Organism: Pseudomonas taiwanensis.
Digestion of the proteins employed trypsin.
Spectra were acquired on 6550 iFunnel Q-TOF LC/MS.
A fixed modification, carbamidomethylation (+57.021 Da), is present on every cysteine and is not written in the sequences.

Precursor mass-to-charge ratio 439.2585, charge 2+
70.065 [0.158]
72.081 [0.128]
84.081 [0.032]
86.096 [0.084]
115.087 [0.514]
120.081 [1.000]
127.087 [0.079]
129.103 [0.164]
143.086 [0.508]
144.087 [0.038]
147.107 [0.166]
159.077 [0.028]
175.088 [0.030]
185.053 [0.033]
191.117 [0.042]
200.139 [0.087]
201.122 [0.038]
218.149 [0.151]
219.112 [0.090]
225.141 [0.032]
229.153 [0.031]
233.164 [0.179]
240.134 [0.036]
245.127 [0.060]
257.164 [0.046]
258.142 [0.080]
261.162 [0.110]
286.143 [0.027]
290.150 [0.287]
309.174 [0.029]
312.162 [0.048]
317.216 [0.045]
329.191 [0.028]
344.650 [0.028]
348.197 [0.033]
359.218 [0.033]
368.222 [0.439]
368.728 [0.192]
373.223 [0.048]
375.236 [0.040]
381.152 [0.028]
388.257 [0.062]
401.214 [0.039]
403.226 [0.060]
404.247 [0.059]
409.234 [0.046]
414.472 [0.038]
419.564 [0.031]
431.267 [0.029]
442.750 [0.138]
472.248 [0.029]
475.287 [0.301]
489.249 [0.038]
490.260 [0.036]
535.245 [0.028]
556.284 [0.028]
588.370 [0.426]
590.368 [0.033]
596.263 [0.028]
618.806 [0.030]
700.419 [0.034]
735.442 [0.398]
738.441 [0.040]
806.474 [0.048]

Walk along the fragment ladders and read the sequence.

A precursor at m/z 439.2585 with charge 2+ means a neutral mass of 876.502 Da.

y series, C-terminal residue first, counted from water plus a proton (19.018):
y2 218.149: +199.131 = tentatively A + K, order unknown
y3 317.216: +99.067 = V
y4 388.257: +71.041 = A
y5 475.287: +87.030 = S
y6 588.370: +113.083 = L/I
y7 735.442: +147.072 = F
y8 806.474: +71.032 = A
MH+ minus the last y ion: 71.04 = A

b ladder from the N-terminus, baseline proton = 1.007:
b ion 290.150: +289.143 = a gap that this step does not resolve
b ion 490.260: +200.110 = tentatively L/I + S, or T + V, order unknown

Together the steps give AAFLSAV[199.131], with each open stretch written as its mass. Leu and Ile weigh the same, so both are written L.

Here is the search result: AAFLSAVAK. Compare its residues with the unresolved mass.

199.131 Da is AK, whose residues add up to 199.132.
Peptide mass: 876.507 Da (calculated).

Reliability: 99%
Assigned peaks: 120.08 (imm. F); 115.09 (a2); 368.22 (y7(2+)); 588.37 (y6); 735.44 (y7); 475.29 (y5); 290.15 (b3); 129.10 (y1-H2O); 218.15 (y2); 72.08 (imm. V); 219.11 (int. AF); 200.14 (y2-H2O); 86.10 (imm. L/I); 258.14 (int. SAV); 388.26 (y4); 806.47 (y8); 317.22 (y3); 191.12 (int. AF-CO); 201.12 (y2-NH3); 240.13 (int. SAV-H2O); 490.26 (b5); 359.22 (y7-H2O(2+)); 84.08 (imm. K-NH3); 472.25 (b5-H2O); 159.08 (int. SA)